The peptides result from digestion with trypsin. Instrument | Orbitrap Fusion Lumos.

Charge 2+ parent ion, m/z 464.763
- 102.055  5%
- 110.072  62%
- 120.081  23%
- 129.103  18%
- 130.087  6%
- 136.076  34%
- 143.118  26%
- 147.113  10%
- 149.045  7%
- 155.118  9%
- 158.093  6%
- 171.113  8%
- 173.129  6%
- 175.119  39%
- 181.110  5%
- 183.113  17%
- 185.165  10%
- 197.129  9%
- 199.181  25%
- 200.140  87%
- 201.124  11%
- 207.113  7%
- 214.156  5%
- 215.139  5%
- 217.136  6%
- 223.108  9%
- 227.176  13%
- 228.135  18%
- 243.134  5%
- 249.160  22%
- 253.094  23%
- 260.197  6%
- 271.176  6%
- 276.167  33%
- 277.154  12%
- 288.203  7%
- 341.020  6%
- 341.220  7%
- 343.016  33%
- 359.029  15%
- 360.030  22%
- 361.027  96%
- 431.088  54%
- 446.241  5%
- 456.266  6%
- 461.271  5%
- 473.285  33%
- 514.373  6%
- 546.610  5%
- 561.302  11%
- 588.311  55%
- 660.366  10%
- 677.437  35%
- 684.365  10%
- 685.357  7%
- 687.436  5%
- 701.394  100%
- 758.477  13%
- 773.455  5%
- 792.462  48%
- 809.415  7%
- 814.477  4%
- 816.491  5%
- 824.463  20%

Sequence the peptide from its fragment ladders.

The neutral mass of the precursor (m/z 464.763, 2+) is 927.511 Da.

Take water plus a proton (19.018) as the start and read the y series from the C-terminus:
y1 175.119: +156.101 = R
y2 288.203: +113.084 = L/I
y4 473.285: +185.082 = a gap (could be A + N, or G + Q, in either order)
y5 588.311: +115.026 = D
y6 701.394: +113.083 = L/I
y7 814.477: +113.083 = L/I
Going from the last y ion to the whole peptide (MH+): 114.04 = N

b series (read from the N-terminus; start 1.007, a proton):
b2 228.135: +227.128 = a gap (could be A + R, or L/I + N, or Q + V, in either order)
b3 341.220: +113.085 = L/I

What the steps support is NLLD[185.082]LR; they leave the rest open. Mass does not tell L from I, so L stands for either.

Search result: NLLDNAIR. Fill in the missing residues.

The gap of 185.082 is NA, calculated 185.080.
The peptide's calculated mass is 927.514 Da.

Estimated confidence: firm
Fragment assignments: y1-NH3 = 158.093, y1 = 175.119, a2 = 200.140, b2 = 228.135, y2-NH3 = 271.176, y2 = 288.203, b3 = 341.220, y4 = 473.285, y5 = 588.311, y6-NH3 = 684.365, y6 = 701.394, y7 = 814.477